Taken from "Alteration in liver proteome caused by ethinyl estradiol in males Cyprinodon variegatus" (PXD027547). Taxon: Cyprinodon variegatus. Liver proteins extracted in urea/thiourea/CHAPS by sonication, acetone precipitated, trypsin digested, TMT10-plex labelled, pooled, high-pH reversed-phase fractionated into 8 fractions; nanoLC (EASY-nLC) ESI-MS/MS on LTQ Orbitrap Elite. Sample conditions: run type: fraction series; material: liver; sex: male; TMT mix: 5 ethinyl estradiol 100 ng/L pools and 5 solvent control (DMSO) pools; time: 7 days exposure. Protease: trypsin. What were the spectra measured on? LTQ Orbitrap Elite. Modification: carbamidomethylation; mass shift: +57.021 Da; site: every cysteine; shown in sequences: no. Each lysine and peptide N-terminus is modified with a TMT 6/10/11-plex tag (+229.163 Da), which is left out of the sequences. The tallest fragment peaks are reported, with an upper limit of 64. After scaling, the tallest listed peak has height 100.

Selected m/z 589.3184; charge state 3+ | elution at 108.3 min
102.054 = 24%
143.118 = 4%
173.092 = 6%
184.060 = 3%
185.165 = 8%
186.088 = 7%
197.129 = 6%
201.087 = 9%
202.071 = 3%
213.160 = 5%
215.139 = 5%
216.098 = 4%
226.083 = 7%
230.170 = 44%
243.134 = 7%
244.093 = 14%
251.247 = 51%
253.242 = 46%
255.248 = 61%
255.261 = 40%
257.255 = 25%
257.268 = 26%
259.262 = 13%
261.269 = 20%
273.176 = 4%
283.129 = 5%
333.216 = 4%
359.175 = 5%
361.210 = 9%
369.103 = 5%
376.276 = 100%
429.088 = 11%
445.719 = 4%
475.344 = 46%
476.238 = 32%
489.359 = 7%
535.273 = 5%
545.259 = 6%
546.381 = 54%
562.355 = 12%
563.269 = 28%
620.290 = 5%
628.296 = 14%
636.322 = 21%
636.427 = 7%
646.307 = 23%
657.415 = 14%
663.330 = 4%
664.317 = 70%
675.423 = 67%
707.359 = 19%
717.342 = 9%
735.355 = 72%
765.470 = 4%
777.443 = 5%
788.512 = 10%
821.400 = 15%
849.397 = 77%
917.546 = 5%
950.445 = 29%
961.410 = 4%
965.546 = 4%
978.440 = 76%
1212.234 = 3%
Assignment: MDSTANEIEAVK
Confidence: high
Mods: only the fixed ones
Elemental formula: C69[13C]8H130N16[15N]2O26S
Calculated mass: 1764.9333 Da
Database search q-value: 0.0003
Measured neutral mass: 1764.933 Da
Order taken from the database: none
Explained peaks:
102.054 = 24% immonium E
143.118 = 4% unassigned
173.092 = 6% internal TA
184.060 = 3% unassigned
185.165 = 8% unassigned
186.088 = 7% internal AN
197.129 = 6% unassigned
201.087 = 9% internal EA
202.071 = 3% unassigned
213.160 = 5% unassigned
215.139 = 5% internal EI-CO
216.098 = 4% internal NE-CO
226.083 = 7% internal NE-H2O
230.170 = 44% whole tag
243.134 = 7% internal EI
244.093 = 14% internal NE
251.247 = 51% unassigned
253.242 = 46% unassigned
255.248 = 61% unassigned
255.261 = 40% unassigned
257.255 = 25% unassigned
257.268 = 26% unassigned
259.262 = 13% unassigned
261.269 = 20% unassigned
273.176 = 4% unassigned
283.129 = 5% unassigned
333.216 = 4% a1
359.175 = 5% unassigned
361.210 = 9% b1
369.103 = 5% unassigned
376.276 = 100% y1
429.088 = 11% unassigned
445.719 = 4% unassigned
475.344 = 46% y2
476.238 = 32% b2
489.359 = 7% unassigned
535.273 = 5% a3
545.259 = 6% b3-H2O
546.381 = 54% y3
562.355 = 12% unassigned
563.269 = 28% b3
620.290 = 5% unassigned
628.296 = 14% unassigned
636.322 = 21% a4
636.427 = 7% unassigned
646.307 = 23% b4-H2O
657.415 = 14% y4-H2O
663.330 = 4% unassigned
664.317 = 70% b4
675.423 = 67% y4
707.359 = 19% a5
717.342 = 9% b5-H2O
735.355 = 72% b5
765.470 = 4% unassigned
777.443 = 5% unassigned
788.512 = 10% y5
821.400 = 15% a6
849.397 = 77% b6
917.546 = 5% y6
950.445 = 29% a7
961.410 = 4% b7-NH3
965.546 = 4% unassigned
978.440 = 76% b7
1212.234 = 3% unassigned